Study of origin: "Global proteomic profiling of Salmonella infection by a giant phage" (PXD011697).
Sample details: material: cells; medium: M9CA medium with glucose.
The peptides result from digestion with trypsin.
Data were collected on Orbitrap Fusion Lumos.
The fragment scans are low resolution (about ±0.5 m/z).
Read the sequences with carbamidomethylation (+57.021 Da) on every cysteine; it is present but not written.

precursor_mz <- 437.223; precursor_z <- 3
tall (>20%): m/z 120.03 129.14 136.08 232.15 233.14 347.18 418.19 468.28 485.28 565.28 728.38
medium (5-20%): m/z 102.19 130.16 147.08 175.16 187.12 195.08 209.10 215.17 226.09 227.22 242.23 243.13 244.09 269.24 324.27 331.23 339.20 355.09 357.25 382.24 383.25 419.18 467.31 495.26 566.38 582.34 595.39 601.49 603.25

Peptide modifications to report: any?
Negative.

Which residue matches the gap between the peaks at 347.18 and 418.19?
Measured gap 71.01 versus residue mass 71.04: a match to alanine (A).

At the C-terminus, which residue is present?
That is arginine (R).

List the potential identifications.
DKLQPYFADGR [0.99]

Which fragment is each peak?
* 120.03 = immonium F
* 136.08 = immonium Y
* 175.16 = y1
* 215.17 = y2-NH3
* 226.09 = b2-H2O
* 232.15 = y2
* 243.13 = b4++
* 244.09 = b2
* 339.20 = b3-H2O
* 347.18 = y3
* 357.25 = b3
* 418.19 = y4
* 419.18 = y4 13C
* 467.31 = b4-H2O
* 468.28 = b4-NH3 or y8-H2O++
* 485.28 = b4
* 565.28 = y5
* 566.38 = y5 13C
* 582.34 = b5
* 728.38 = y6

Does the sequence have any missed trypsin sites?
n = 1; after K2.

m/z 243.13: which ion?
Ion: b4++. m/z: 243.13. Corresponds to the first 4 residues (DKLQ), charge 2+.

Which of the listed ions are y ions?
y1, y2, y3, y4, y5 and y6.